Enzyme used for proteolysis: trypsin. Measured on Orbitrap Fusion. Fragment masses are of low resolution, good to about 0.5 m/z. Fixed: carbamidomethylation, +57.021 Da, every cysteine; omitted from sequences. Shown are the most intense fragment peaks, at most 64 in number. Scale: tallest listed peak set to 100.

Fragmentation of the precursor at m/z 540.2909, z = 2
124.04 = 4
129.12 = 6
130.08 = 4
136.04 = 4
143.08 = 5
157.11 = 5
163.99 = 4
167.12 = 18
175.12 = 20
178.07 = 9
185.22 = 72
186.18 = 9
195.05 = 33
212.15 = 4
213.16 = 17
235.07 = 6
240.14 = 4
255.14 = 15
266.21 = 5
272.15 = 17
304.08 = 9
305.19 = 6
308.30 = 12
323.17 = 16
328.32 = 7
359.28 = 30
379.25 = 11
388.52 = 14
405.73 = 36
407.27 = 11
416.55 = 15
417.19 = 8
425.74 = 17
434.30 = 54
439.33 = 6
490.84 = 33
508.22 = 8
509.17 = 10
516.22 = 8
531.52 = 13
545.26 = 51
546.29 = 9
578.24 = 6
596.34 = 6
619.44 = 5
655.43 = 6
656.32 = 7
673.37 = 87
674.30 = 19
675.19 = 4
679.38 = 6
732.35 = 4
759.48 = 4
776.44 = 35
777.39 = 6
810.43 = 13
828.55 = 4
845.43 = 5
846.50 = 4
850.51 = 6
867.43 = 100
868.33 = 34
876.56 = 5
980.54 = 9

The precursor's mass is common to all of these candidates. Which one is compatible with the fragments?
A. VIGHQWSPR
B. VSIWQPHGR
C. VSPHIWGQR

A, peptide VIGHQWSPR. Matches (b and y ions) = 13 for A, 3 for B and 5 for C.

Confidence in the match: confident
What each peak is: [(867.43, "y7+"), (673.37, "y5+"), (185.22, "a2+"), (434.30, "y7++"), (545.26, "y4+"), (405.73, "y6++"), (868.33, "y7+ isotope"), (490.84, "y8++"), (359.28, "y3+"), (175.12, "y1+"), (674.30, "y5+ isotope"), (213.16, "b2+"), (272.15, "y2+"), (255.14, "y2-NH3+"), (810.43, "y6+"), (531.52, "precursor-H2O++"), (407.27, "b4+"), (379.25, "a4+"), (546.29, "y4+ isotope"), (980.54, "y8+"), (656.32, "y5-NH3+"), (655.43, "y5-H2O+"), (157.11, "y1-H2O+")]